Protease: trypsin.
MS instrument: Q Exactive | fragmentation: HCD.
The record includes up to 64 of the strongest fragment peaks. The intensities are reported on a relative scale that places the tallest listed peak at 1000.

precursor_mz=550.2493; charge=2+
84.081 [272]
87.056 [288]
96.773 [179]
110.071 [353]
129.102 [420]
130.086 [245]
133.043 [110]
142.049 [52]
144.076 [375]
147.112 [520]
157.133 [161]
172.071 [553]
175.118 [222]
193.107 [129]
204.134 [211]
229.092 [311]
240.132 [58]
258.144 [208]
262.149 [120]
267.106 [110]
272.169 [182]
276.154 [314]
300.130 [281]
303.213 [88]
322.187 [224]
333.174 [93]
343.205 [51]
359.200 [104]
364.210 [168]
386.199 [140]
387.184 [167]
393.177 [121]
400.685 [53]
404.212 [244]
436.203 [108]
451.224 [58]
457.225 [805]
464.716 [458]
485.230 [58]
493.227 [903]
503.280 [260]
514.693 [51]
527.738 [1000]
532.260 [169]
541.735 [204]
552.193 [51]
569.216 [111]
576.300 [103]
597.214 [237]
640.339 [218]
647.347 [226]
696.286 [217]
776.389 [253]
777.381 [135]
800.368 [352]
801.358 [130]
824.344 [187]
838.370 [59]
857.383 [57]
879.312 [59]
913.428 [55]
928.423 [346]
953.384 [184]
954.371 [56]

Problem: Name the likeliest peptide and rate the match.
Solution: [+57.0215]-GGGAC[+57.0215]HVQEK
Certainty: 85%
Next best: other, 15%

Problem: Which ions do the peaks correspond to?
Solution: 84.081: immonium K-NH3, 87.056: a1, 110.071: immonium H, 129.102: y1-H2O, 130.086: y1-NH3, 133.043: immonium C(cam), 144.076: a2, 147.112: y1, 172.071: b2, 229.092: b3, 258.144: y2-H2O, 276.154: y2, 300.130: b4, 386.199: y3-H2O, 387.184: y3-NH3, 400.685: y6++, 404.212: y3, 436.203: y7++, 464.716: y8++, 493.227: y9++, 503.280: y4, 541.735: parent-NH3++, 597.214: b6, 640.339: y5, 696.286: b7, 800.368: y6, 824.344: b8, 928.423: y8, 953.384: b9

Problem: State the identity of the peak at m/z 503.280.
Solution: The signal at m/z 503.280 corresponds to y4, namely the last 4 residues (VQEK), charge 1+.